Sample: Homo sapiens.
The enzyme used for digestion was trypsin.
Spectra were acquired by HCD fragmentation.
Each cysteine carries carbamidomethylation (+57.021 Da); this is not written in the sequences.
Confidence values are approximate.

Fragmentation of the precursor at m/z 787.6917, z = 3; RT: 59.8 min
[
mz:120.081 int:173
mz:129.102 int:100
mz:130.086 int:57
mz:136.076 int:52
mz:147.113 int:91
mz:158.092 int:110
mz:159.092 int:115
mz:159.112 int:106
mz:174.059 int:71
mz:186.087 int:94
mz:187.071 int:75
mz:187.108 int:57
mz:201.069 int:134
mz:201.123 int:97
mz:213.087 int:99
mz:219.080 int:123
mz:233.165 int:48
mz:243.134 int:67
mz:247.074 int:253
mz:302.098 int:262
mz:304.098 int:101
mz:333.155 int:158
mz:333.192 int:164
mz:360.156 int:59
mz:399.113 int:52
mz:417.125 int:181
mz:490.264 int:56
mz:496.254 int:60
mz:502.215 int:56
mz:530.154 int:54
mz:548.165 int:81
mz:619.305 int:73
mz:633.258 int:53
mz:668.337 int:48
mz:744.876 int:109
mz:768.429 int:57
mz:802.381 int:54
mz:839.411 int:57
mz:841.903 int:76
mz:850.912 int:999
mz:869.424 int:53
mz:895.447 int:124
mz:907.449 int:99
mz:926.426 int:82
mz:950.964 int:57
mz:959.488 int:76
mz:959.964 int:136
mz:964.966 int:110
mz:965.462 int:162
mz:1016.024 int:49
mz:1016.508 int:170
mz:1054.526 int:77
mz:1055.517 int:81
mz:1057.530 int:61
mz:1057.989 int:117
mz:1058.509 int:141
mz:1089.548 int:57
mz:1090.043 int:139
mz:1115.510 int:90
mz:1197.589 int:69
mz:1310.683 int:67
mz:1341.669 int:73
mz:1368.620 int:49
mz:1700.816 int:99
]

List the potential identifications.
MDGEDIPDFSSLKEETAYWK (prob. 0.99)

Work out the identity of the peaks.
120.08 F immonium | 129.10 y1-H2O | 130.09 y1-NH3 | 136.08 Y immonium | 147.11 y1 | 159.09 W immonium | 187.07 int. GE | 201.12 int. SL | 213.09 int. PD | 219.08 a2 | 247.07 b2 | 302.10 int. DGE | 304.10 b3 | 333.19 y2 | 360.16 int. PDF | 417.13 int. DGED | 496.25 y3 | 530.15 b5-H2O | 548.17 b5 | 619.31 y10-NH3++ | 668.34 y5 | 744.88 y12++ | 802.38 y13++ | 841.90 y14-H2O++ | 850.91 y14++ | 907.45 y15++ | 926.43 y7 | 964.97 y16++ | 965.46 y16++ isotope | 1054.53 y8 | 1057.99 y18++ | 1115.51 y19++ | 1341.67 y11 | 1700.82 y14

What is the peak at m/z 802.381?
m/z 802.381 represents y13++, namely the last 13 residues (DFSSLKEETAYWK), charge 2+.

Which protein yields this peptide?
Nuclear distribution protein nudE-like 1 (NDEL1, Q9GZM8), residues 1 to 20.

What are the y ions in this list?
y1, y2, y3, y5, y7, y8, y11, y12, y13, y14, y15, y16, y18 and y19.